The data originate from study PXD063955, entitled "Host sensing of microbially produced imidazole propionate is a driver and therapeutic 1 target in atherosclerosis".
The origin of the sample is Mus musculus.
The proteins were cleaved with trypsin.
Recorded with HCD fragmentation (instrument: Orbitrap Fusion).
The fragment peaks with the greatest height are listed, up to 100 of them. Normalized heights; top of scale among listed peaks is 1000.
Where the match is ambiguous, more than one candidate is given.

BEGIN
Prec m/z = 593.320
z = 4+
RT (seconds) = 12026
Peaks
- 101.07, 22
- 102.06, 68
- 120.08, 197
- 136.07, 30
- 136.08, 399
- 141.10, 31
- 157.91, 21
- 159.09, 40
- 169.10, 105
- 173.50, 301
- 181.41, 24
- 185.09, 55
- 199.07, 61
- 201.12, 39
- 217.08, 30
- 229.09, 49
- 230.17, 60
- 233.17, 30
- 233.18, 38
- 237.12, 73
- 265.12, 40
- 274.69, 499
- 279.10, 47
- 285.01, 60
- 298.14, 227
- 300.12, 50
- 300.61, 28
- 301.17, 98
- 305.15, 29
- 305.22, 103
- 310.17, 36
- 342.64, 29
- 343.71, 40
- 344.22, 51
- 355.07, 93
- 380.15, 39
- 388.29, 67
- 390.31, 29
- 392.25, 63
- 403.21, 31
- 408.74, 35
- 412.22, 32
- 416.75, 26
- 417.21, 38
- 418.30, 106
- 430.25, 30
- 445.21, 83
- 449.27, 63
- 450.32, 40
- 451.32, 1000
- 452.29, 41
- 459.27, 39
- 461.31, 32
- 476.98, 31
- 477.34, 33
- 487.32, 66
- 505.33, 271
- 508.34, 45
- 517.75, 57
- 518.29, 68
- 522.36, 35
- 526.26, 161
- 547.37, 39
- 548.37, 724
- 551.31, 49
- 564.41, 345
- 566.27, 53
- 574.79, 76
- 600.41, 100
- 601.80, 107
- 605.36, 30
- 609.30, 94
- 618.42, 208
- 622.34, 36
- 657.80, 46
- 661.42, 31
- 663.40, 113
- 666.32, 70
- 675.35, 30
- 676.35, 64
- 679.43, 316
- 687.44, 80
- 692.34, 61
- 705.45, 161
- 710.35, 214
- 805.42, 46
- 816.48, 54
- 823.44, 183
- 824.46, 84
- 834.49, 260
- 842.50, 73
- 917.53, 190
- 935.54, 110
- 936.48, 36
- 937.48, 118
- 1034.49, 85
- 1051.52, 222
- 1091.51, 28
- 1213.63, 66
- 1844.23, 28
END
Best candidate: [+304.2071]-SGC[+57.0215]TINNPAEFIVDPK[+304.2071] [confident]
Modified residues: a TMTpro tag on the N-terminus, carbamidomethylation on C3 and a TMTpro tag on K16
Formula: C92[13C]14H170N22[15N]4O32S
Calculated mass: 2369.2546 Da
Intensity explained: 40%
Cleavages seen: 10 of 15
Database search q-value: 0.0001
Measured neutral mass: 2369.251 Da
Order taken from the database: P8-V13
Ions assigned: y1 at 451.32 | y2 at 548.37 | y2^2 at 274.69 | y3 at 663.40 | b1 at 392.25 | b2 at 449.27 | b3 at 609.30 | b4 at 710.35 | b5 at 823.44 | b6 at 937.48 | b7 at 1051.52 | b4-H2O at 692.34 | b5-H2O at 805.42 | b7-NH3 at 1034.49 | int(PAE) at 298.14 | int(PAEF) at 445.21 | E immonium at 102.06 | F immonium at 120.08 | intact tag at 305.22